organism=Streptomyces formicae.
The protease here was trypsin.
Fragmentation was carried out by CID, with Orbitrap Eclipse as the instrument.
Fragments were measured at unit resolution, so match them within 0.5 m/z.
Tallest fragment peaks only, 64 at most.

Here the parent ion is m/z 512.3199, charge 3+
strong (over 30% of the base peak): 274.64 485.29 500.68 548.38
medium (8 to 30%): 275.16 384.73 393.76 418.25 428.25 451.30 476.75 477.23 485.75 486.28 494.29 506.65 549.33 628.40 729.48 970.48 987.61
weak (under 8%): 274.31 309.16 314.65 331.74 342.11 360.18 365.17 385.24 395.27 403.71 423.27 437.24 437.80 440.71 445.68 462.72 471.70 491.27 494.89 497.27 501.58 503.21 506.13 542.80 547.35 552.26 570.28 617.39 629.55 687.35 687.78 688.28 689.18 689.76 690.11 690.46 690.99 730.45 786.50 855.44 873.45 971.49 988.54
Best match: (tmtpro)-IPITGSNPK(tmtpro) (confidence 0.99)
Chemical formula: C57[13C]14H121N13[15N]4O19 | Intensity explained: 57% | Cleavages seen: 7 of 8
Peak assignments: 548.38: y2; 274.64: y2++; 485.29: b7-H2O++; 628.40: b3; 549.33: y2 M+1; 494.29: b7++; 384.73: b5-H2O++; 428.25: b6-H2O++; 418.25: b1; 451.30: y1; 393.76: b5++; 987.61: b7; 729.48: b4; 506.65: prec-H2O+++; 437.24: b6++; 873.45: b6; 988.54: b7 M+1; 786.50: b5; 629.55: b3 M+1; 403.71: y5++; 730.45: b4 M+1; 542.80: b8++